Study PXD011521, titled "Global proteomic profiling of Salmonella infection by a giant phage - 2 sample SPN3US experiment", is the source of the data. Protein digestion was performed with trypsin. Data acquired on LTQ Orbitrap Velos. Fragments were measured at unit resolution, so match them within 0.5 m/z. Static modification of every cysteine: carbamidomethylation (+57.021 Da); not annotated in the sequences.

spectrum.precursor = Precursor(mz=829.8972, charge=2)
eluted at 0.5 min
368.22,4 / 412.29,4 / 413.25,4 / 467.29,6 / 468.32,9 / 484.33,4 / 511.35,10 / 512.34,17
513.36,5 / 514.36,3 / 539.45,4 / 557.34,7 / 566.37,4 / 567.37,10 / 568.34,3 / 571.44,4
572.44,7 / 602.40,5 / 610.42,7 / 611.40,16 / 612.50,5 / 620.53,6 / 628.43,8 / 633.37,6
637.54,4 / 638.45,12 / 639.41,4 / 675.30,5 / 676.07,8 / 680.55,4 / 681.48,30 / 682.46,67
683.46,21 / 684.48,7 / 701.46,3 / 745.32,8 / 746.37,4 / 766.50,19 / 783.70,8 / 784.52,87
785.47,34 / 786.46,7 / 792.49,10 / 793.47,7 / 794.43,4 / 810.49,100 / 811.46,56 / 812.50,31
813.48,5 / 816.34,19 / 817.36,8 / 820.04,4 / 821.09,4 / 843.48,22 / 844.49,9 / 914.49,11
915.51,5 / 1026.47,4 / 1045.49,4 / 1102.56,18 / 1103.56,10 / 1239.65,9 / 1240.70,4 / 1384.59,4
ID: YQQHGMAPLTQEQK, probability 0.99
PTMs: none; Chemical formula: C71H111N21O23S; Calculated mass: 1657.7882 Da; Matched intensity: 20%; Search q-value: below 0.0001; Measured neutral mass: 1657.780 Da; Residues whose order the peaks leave open: Y1-Q3, T10-E12, Q13-K14
Matched peaks: 633.37 y5; 746.37 y6; 843.48 y7; 914.49 y8; 1045.49 y9; 1102.56 y10; 1239.65 y11; 557.34 b4; 745.32 b6; 816.34 b7; 1026.47 b9; 1384.59 b12; 611.40 y11-18^2; 817.36 b7 iso1; 844.49 y7 iso1; 915.51 y8 iso1; 1103.56 y10 iso1; 1240.70 y11 iso1